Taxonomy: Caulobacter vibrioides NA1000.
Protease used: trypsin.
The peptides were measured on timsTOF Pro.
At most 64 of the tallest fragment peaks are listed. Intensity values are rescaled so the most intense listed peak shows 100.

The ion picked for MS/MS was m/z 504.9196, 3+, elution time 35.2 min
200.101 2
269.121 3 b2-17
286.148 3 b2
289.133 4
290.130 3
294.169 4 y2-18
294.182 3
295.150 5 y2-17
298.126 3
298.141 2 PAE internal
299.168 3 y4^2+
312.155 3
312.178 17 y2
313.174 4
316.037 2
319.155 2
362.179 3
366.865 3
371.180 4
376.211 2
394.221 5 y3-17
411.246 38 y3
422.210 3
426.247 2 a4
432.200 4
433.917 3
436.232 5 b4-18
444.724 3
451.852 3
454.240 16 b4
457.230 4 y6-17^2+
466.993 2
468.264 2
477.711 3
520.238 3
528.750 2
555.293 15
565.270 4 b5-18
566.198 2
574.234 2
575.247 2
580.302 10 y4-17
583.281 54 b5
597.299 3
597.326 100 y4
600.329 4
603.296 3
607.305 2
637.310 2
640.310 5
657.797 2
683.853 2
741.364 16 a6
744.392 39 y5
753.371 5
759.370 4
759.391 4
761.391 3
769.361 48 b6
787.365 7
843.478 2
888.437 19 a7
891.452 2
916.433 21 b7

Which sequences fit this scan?
ERPAEWFWVHR
Est. probability: 0.99

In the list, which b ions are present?
b2, b4, b5, b6 and b7.

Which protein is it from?
Lipid A biosynthesis lauroyl acyltransferase (CCNA_02333, A0A0H3C8T4), residues 283 to 293.

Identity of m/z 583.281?
The peak at m/z 583.281 belongs to b5, i.e. the first 5 residues (ERPAE), charge 1+.